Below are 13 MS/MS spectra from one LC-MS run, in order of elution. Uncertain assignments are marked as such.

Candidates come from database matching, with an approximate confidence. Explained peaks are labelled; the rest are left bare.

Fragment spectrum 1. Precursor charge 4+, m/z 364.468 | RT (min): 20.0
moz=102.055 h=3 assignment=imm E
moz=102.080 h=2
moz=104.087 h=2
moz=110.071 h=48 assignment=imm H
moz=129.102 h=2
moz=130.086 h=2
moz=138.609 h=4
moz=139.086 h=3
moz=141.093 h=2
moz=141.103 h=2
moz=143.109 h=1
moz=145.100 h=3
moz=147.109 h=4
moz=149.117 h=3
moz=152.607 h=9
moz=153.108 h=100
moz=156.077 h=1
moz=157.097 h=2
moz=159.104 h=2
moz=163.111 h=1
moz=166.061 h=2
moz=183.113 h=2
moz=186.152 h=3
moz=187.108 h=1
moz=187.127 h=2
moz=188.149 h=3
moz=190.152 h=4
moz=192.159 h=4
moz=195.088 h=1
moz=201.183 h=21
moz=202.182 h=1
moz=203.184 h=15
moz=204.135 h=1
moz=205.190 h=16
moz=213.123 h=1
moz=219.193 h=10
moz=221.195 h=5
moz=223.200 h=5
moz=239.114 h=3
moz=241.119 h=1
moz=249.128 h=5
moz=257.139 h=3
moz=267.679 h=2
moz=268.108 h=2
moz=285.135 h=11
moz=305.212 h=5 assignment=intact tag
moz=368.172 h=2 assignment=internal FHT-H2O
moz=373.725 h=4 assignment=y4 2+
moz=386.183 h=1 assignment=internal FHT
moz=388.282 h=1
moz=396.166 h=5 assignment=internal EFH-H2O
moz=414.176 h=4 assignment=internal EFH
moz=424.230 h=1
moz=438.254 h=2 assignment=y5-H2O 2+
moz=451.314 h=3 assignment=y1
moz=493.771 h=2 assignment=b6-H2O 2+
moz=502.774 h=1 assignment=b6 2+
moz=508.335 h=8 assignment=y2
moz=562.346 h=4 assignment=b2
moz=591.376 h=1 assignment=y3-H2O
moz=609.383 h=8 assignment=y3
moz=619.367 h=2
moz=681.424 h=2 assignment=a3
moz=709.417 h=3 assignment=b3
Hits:
* K[iTRAQ8plex]EFHTGK[iTRAQ8plex] (prob. 0.80)
* [iTRAQ8plex]-KEFHTGK[iTRAQ8plex] (prob. 0.05)
These differ only in where the modification sits.

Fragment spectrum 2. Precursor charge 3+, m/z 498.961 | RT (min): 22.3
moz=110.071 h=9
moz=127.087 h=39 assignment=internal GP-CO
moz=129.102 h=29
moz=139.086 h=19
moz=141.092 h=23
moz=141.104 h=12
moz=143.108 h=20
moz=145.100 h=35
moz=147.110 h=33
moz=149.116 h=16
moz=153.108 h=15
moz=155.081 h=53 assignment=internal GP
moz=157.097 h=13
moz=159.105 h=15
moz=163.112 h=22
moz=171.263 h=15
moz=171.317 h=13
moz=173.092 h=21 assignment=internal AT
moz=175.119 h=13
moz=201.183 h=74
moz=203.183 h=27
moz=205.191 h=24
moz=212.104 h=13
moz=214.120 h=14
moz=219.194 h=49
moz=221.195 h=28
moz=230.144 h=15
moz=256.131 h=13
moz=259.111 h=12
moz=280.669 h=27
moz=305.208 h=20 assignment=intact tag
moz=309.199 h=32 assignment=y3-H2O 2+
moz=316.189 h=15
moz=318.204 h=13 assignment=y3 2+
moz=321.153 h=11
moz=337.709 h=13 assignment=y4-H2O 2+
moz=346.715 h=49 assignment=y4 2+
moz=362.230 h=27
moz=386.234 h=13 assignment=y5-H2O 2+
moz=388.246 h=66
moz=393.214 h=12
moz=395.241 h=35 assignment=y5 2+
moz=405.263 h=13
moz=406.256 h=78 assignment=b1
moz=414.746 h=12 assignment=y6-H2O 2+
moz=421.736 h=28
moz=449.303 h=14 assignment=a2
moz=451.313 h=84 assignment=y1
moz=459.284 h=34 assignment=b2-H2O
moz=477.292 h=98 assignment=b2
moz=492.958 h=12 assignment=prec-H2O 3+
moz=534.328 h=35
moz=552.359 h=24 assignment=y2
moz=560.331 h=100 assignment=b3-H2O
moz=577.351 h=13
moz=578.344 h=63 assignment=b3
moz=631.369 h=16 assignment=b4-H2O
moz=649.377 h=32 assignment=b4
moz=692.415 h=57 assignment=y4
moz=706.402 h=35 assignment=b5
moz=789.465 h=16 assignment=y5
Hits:
* [iTRAQ8plex]-TATAGPGT[Dehydrated]TK[iTRAQ8plex] (prob. 0.85)
Calculated monoisotopic mass: 1493.8663 Da

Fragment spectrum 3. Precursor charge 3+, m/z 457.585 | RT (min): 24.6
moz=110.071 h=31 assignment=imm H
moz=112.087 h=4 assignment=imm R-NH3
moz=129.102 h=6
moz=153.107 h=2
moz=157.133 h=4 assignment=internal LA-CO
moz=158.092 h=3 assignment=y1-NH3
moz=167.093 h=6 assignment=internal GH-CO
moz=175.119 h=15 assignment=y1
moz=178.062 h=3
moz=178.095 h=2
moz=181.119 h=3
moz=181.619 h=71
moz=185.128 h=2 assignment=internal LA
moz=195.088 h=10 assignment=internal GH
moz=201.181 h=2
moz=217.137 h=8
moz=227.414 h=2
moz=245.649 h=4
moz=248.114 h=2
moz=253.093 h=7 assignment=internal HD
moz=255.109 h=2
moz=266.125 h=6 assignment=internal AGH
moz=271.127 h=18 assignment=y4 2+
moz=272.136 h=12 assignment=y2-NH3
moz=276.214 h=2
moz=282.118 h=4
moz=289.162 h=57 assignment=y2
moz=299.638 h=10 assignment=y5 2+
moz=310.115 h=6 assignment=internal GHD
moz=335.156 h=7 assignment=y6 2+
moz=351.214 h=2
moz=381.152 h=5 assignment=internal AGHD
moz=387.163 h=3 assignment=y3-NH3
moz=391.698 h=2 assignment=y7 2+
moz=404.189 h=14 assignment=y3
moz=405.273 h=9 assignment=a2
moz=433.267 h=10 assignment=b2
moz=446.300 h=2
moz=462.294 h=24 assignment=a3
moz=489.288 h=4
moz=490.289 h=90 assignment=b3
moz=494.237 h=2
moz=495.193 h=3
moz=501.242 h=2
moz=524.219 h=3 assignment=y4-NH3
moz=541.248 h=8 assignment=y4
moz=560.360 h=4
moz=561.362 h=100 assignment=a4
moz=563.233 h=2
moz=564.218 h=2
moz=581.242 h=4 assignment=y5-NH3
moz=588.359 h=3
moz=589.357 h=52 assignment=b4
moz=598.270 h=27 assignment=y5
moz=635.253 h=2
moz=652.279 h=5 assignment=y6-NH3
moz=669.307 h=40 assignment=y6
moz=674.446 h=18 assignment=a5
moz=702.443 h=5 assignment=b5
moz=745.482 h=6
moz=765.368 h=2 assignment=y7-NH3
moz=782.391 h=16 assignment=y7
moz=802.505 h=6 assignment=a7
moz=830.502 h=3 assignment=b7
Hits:
* [iTRAQ8plex]-GAGVLAGHDNR (prob. 0.99)
Calculated monoisotopic mass: 1369.7369 Da

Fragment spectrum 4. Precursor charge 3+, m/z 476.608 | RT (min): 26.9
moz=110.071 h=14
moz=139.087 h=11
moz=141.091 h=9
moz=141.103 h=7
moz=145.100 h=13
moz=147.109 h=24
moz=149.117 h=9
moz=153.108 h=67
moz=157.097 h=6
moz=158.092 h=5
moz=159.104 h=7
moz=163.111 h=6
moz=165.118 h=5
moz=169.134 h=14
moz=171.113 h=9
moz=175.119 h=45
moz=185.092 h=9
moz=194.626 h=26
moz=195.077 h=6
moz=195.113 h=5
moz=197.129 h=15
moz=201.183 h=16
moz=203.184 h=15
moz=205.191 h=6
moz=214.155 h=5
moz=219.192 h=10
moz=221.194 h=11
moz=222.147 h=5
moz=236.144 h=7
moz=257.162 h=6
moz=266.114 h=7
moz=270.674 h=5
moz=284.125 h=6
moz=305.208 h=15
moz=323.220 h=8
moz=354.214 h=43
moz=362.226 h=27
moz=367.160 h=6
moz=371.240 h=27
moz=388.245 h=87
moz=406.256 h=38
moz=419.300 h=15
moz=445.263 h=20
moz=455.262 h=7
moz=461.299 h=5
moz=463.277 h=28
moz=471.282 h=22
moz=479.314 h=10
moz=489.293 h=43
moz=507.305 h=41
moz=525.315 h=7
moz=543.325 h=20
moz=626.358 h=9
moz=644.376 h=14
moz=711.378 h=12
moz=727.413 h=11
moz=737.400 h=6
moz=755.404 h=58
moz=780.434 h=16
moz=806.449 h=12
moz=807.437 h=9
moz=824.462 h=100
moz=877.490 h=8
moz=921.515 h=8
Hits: not identified

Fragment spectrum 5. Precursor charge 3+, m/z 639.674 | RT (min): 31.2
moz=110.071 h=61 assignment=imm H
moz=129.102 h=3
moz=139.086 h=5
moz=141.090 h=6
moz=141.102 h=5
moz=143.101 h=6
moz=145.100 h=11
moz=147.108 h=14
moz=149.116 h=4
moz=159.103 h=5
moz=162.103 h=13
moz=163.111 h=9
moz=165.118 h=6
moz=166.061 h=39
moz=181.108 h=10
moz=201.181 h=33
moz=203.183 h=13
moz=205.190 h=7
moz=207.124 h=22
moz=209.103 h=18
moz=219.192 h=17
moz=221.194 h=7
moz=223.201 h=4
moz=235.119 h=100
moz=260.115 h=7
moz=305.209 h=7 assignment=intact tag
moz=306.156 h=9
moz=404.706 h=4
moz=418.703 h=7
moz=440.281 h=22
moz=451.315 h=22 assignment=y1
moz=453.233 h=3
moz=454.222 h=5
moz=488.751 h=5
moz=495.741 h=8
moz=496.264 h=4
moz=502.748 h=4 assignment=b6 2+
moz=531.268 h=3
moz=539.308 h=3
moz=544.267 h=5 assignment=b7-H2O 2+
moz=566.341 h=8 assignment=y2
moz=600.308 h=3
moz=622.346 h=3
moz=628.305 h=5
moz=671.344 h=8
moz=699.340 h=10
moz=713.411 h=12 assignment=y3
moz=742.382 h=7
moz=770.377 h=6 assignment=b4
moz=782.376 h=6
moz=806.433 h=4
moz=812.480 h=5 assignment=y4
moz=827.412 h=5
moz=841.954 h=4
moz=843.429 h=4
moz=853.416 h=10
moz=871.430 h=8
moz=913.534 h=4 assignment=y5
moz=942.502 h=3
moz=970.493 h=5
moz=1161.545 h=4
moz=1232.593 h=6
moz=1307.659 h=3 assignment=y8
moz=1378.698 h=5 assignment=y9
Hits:
* [iTRAQ8plex]-PHAC[Carbamidomethyl]YATVFDK[iTRAQ8plex] (prob. 0.95)
Calculated monoisotopic mass: 1916.0076 Da

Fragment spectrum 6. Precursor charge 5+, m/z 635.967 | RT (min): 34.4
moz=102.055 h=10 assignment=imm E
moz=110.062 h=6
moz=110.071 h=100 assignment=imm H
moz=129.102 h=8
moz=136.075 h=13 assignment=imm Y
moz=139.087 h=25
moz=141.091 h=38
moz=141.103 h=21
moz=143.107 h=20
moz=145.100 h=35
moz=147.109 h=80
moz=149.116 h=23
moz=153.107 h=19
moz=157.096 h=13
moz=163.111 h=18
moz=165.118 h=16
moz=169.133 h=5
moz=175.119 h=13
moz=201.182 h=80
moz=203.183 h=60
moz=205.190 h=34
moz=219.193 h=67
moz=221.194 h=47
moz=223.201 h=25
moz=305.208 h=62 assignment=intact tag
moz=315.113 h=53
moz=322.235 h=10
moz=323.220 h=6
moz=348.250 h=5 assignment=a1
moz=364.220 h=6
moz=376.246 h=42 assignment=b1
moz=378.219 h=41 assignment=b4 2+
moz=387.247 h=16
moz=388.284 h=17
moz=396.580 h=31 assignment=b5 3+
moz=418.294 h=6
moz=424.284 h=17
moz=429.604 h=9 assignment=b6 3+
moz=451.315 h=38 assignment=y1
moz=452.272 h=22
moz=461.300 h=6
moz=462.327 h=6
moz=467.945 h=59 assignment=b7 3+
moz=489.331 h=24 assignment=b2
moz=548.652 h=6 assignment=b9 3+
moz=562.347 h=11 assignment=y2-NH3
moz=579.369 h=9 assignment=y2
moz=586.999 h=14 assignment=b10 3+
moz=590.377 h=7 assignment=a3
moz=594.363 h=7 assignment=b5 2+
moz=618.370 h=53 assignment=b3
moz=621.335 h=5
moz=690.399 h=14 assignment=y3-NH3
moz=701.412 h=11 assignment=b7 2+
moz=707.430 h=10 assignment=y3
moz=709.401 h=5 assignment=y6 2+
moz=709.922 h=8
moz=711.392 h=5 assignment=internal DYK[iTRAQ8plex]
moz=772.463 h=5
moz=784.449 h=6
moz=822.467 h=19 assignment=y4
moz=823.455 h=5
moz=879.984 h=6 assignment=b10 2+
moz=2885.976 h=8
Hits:
* [iTRAQ8plex]-ALEHK[iTRAQ8plex]VDLEDYK[iTRAQ8plex]N[Deamidated]QQK[iTRAQ8plex] (prob. 0.60)
* [iTRAQ8plex]-ALEHK[iTRAQ8plex]VDLEDYK[iTRAQ8plex]NQQK[iTRAQ8plex] via the M+1 peak (prob. 0.30)
Deamidation and a 13C precursor both add about 1 Da.

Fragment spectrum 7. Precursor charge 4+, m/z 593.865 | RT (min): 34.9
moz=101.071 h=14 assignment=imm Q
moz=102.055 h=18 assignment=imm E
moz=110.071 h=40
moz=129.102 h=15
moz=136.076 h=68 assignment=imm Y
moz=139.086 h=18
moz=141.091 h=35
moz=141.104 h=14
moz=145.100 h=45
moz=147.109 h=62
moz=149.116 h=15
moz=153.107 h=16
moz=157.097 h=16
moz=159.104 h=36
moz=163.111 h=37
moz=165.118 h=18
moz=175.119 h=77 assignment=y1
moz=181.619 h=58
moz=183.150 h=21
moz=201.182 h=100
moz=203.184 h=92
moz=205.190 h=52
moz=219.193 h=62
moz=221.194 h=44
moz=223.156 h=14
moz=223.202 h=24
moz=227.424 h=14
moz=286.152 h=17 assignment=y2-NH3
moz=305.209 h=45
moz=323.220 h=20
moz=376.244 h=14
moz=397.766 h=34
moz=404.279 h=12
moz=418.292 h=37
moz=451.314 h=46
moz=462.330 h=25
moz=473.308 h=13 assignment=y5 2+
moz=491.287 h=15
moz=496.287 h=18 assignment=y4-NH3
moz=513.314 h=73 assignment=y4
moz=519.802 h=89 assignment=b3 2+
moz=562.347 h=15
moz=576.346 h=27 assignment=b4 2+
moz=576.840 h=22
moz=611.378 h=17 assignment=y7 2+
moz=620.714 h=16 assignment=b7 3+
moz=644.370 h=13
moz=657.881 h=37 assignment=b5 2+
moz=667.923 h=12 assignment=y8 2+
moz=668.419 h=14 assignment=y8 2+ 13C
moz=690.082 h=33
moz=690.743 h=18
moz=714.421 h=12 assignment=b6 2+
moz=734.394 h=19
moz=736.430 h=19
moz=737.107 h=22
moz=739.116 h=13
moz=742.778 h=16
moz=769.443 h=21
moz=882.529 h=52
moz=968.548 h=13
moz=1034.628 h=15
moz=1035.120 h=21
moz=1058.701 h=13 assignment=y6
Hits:
* [iTRAQ8plex]-K[iTRAQ8plex]ED[Carbamidomethyl]LYLK[iTRAQ8plex]PIQR (prob. 0.40)
* [iTRAQ8plex]-K[iTRAQ8plex]E[Carbamidomethyl]DLYLK[iTRAQ8plex]PIQR (prob. 0.35)
These differ only in where the modification sits.

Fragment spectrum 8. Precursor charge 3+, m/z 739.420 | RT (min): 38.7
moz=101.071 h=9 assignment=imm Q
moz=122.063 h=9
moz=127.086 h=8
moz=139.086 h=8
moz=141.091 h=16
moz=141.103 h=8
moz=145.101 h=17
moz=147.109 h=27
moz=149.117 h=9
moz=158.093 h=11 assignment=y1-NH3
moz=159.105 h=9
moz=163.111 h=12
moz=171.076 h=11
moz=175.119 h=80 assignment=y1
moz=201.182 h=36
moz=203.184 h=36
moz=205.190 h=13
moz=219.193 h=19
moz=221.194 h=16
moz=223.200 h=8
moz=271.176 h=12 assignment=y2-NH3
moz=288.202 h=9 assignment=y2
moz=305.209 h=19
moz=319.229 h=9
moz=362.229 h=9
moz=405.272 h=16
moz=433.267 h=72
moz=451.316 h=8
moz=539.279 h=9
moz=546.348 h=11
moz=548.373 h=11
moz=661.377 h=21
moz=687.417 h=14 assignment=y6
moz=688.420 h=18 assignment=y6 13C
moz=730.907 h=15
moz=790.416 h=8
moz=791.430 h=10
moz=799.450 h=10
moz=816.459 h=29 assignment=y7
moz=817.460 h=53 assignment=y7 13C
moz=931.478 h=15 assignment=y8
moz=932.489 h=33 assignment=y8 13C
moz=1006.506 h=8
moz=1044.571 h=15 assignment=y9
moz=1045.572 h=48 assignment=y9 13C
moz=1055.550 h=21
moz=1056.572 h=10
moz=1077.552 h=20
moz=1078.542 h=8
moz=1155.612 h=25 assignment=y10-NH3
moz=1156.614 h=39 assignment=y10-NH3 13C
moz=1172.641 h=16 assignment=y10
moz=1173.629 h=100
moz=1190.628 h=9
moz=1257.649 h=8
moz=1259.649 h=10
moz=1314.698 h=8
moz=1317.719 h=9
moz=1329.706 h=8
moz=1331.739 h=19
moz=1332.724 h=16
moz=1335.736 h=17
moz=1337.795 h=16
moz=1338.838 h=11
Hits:
* [iTRAQ8plex]-VNQLQRQLDETNALLR via the M+1 peak (prob. 0.90)
Calculated monoisotopic mass: 2214.2387 Da

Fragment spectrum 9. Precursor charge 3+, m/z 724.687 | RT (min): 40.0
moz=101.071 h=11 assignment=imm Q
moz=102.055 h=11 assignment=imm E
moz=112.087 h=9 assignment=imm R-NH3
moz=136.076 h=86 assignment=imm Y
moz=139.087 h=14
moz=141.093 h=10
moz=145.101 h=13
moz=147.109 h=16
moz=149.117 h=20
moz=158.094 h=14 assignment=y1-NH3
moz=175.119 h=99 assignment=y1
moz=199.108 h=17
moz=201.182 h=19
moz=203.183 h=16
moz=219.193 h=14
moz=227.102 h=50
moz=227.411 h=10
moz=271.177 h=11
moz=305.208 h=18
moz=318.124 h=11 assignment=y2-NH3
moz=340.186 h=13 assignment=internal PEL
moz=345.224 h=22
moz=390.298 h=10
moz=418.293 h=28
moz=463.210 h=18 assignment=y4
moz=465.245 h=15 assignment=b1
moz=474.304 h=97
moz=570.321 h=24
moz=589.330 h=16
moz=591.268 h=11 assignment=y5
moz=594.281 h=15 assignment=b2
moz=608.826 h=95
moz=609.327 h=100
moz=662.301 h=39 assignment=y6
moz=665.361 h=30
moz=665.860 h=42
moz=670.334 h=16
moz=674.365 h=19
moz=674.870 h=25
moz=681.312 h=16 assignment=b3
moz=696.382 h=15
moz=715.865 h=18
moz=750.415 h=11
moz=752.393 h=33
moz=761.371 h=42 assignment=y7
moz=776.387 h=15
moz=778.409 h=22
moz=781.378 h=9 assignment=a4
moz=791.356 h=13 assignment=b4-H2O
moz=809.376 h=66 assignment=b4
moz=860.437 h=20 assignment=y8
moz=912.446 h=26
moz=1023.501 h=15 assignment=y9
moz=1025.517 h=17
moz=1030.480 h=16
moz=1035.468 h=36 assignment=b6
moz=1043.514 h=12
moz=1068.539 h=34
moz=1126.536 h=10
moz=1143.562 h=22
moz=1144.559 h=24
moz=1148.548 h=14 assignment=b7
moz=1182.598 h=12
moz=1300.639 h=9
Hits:
* [iTRAQ8plex]-C[Carbamidomethyl]ESQPELYVVAQGAC[Carbamidomethyl]R via the M+1 peak (prob. 0.99)
Calculated monoisotopic mass: 2170.0454 Da

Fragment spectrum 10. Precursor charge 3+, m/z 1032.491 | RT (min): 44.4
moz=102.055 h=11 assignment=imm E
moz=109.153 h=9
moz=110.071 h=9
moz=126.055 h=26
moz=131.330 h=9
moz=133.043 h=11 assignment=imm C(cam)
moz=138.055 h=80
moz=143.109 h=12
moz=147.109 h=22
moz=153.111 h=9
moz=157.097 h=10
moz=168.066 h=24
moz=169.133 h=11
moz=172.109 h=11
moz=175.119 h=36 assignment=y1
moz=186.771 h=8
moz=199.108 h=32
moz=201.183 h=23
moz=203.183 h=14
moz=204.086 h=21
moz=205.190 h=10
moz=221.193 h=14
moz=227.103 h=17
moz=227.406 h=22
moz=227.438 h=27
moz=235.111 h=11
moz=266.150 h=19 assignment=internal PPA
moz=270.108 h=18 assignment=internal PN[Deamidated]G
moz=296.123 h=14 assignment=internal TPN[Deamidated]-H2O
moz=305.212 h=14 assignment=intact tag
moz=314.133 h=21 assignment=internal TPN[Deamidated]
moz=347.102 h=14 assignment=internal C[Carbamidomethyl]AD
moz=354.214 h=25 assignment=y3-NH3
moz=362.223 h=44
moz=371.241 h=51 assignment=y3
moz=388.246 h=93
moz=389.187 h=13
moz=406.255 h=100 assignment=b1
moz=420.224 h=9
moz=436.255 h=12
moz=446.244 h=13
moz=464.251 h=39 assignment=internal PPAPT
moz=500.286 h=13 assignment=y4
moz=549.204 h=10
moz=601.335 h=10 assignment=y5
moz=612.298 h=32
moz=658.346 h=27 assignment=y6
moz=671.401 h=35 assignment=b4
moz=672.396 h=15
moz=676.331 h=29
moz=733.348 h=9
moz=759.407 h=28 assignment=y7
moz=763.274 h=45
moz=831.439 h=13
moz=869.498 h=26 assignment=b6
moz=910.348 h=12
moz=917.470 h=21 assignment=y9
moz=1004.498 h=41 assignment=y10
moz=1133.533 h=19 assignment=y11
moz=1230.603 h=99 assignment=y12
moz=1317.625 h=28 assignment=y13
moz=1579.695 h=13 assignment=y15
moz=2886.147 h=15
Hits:
* [iTRAQ8plex]-TPPAPTPN[Deamidated]GFC[Carbamidomethyl]ADFSPESSATGTEPVR (prob. 0.45)
* [iTRAQ8plex]-TPPAPTPNGFC[Carbamidomethyl]ADFSPESSATGTEPVR via the M+1 peak (prob. 0.40)
Deamidation and a 13C precursor both add about 1 Da.

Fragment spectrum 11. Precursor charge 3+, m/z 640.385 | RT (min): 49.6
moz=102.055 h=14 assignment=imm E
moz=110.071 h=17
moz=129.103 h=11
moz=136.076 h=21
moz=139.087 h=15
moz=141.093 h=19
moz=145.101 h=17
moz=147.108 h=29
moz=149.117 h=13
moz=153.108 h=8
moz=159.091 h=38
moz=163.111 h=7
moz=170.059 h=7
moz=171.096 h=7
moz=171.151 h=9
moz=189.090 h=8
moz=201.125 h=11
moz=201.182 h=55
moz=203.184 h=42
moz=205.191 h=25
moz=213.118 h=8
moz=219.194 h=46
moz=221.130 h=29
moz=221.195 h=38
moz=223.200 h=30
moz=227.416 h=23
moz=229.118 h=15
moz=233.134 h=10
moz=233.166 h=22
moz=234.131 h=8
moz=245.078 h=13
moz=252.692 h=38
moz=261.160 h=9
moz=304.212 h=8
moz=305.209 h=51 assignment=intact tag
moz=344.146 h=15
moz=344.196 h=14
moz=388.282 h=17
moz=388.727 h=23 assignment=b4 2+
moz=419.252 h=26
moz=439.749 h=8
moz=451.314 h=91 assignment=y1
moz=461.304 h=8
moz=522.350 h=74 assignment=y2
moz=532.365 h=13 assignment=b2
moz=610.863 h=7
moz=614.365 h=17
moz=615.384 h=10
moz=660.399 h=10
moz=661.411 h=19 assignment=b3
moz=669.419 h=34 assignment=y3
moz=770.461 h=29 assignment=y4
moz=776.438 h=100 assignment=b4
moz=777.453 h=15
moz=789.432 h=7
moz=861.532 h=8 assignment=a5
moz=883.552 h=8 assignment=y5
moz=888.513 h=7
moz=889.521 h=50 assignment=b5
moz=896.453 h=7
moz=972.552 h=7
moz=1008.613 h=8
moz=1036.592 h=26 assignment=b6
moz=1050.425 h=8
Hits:
* K[iTRAQ8plex]VEDLFLTFAK[iTRAQ8plex] (prob. 0.99)
Calculated monoisotopic mass: 1918.1389 Da

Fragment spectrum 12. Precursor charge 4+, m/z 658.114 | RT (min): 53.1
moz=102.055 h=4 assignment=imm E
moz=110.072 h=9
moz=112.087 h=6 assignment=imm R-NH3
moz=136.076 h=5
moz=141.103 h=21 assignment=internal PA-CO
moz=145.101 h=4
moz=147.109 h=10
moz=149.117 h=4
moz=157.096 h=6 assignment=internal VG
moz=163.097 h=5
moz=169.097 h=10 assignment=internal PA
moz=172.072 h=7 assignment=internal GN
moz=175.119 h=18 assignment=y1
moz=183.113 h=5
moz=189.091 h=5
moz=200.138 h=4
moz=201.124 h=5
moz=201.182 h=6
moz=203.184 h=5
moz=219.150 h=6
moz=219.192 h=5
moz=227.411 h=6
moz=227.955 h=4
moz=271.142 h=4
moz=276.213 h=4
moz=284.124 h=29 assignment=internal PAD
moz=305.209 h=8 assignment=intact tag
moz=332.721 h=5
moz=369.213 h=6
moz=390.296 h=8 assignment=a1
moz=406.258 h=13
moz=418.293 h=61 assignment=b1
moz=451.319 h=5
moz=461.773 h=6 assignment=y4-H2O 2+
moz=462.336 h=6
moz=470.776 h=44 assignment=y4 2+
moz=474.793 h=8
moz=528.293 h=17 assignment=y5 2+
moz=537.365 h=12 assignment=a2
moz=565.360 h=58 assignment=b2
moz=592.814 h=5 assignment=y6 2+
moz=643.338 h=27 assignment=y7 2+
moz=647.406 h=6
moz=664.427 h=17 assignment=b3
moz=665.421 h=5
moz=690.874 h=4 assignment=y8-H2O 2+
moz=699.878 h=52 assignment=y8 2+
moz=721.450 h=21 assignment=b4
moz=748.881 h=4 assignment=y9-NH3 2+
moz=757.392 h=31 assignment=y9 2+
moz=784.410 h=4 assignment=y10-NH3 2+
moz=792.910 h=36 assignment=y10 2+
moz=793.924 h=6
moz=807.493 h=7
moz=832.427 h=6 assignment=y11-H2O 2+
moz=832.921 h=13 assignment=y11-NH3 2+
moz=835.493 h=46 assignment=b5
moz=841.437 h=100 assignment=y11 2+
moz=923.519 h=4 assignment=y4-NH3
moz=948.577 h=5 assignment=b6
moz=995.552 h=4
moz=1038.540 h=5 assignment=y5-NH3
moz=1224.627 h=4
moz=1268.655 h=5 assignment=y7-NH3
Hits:
* [iTRAQ8plex]-LFVGNLPADITEDE[Carbamidomethyl]FK[iTRAQ8plex]R (prob. 0.50)
* [iTRAQ8plex]-LFVGNLPADITED[Carbamidomethyl]EFK[iTRAQ8plex]R (prob. 0.05)
These differ only in where the modification sits.

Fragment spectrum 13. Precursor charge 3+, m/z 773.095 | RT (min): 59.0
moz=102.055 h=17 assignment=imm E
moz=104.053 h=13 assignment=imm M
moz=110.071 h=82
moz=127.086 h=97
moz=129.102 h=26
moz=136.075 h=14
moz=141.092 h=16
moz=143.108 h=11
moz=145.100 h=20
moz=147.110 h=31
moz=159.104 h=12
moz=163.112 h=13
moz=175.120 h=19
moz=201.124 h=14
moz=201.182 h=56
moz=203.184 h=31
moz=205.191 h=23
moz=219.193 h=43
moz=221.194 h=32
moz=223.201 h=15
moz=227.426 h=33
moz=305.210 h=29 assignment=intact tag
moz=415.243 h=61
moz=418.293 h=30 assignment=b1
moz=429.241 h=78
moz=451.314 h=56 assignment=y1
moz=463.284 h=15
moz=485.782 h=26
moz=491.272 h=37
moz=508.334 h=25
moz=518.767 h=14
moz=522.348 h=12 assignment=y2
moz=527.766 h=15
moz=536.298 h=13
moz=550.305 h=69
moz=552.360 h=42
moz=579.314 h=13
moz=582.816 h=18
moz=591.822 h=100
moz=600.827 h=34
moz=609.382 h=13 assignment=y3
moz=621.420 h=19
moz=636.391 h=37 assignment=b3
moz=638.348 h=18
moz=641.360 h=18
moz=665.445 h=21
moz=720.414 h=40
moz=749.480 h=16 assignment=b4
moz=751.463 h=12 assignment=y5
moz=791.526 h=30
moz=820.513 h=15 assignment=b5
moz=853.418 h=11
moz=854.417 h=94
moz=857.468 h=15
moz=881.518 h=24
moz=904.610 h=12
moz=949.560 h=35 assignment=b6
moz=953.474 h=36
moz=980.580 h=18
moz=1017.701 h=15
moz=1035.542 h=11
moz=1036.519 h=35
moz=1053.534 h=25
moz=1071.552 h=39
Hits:
* [iTRAQ8plex]-LFALAELENMEAASAK[iTRAQ8plex] via the M+1 peak (prob. 0.85)
Calculated monoisotopic mass: 2315.2656 Da

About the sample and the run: The sample is from Capra hircus. Conditions of this sample: strain: Anhui white goat; material: ovary; itraq mix: prepubertal and pubertal ovaries. Enzyme: trypsin. Instrument used: Q Exactive HF.